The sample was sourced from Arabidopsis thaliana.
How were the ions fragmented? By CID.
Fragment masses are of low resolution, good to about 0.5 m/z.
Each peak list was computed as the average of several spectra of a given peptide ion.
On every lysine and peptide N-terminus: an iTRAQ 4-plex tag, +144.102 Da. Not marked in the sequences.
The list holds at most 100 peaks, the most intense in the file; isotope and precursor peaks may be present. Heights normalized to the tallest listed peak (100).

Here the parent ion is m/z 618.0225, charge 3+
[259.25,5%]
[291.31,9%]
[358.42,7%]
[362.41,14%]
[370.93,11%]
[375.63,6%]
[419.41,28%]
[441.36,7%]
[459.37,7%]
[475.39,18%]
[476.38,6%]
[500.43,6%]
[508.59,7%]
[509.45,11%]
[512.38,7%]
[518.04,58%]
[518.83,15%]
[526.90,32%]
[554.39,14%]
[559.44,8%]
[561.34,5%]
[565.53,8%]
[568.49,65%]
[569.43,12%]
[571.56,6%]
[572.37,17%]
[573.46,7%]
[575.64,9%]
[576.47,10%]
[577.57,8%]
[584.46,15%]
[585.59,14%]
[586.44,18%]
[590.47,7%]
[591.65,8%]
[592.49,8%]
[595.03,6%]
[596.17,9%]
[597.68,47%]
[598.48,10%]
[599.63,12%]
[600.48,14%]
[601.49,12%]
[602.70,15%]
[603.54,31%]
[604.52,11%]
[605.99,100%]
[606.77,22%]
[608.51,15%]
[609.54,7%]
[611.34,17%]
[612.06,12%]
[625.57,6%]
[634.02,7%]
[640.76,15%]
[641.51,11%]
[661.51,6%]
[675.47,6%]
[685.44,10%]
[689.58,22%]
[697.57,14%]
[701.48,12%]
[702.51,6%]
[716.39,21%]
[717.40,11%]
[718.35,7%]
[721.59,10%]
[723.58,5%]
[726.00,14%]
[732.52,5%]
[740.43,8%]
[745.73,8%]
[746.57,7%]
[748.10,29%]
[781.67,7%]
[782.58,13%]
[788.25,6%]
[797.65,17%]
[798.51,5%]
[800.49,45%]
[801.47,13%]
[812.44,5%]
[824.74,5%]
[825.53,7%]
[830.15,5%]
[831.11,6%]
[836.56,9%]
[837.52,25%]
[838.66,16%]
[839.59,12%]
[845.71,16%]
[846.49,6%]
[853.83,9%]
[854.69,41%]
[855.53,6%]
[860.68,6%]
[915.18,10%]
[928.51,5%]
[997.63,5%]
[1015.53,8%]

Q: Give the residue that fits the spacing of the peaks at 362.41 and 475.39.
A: gap=112.98; residue=leucine or isoleucine (L/I); residue mass=113.08

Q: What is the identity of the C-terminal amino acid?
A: Lysine [K].

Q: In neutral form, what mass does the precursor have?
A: (m/z − 1.00728) × 3 = 1851.046 Da.

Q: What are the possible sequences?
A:
  NVTILDQSPHQLAK: 0.99

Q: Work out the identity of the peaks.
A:
259.25: b1+
291.31: y1+
362.41: y2+
370.93: y5++
419.41: y6++
441.36: b3-H2O+
459.37: b3+
475.39: y3+
476.38: y3+ isotope
518.04: y8-H2O++
526.90: y8++
554.39: b4-H2O+
572.37: b4+
573.46: b4+ isotope
584.46: y9++
603.54: y4+
604.52: y4+ isotope
612.06: p-H2O+++
685.44: b5+
689.58: b11++
697.57: y11++
740.43: y5+
748.10: y12++
797.65: y13++
800.49: b6+
801.47: b6+ isotope
837.52: y6+
838.66: y6+ isotope
928.51: b7+
1015.53: b8+

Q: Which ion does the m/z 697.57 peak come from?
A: That's y11++ at m/z 697.57, in other words the last 11 residues (ILDQSPHQLAK), charge 2+.